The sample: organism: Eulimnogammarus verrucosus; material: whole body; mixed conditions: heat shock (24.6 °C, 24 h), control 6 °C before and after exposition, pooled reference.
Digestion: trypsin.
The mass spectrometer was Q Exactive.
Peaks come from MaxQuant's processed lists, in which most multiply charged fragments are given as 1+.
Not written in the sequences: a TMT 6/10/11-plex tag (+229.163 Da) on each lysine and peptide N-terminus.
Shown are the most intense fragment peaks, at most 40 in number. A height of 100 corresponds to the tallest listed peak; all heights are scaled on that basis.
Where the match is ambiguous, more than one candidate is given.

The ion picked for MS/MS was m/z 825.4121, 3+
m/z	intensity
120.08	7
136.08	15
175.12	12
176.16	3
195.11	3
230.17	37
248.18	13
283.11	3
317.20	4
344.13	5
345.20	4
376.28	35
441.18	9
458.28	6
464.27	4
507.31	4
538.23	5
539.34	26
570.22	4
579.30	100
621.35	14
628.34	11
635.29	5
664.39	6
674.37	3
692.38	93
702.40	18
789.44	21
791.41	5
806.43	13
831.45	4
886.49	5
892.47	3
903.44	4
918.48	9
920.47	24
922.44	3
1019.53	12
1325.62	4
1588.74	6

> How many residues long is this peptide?
17 residues in total.

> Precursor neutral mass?
2473.214 Da; that is (m/z − 1.00728) times 3.

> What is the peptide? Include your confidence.
SFDIPPPPMEESSEYYK - confident

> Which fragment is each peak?
b3: 579.30
b4: 692.38
cleaved tag: 230.17
y1: 376.28
y2: 539.34
b5: 789.44
y3: 702.40
imm. Y: 136.08
y5: 918.48
imm. F: 120.08
y11: 1588.74
a4: 664.39
b6: 886.49
b1: 317.20
y4: 831.45
b2: 464.27
b4-H2O: 674.37
int. PP: 195.11

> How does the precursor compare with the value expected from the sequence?
Compared with the calculated m/z (825.4116), the error amounts to +0.6 ppm.

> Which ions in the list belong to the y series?
y1, y2, y3, y4, y5 and y11.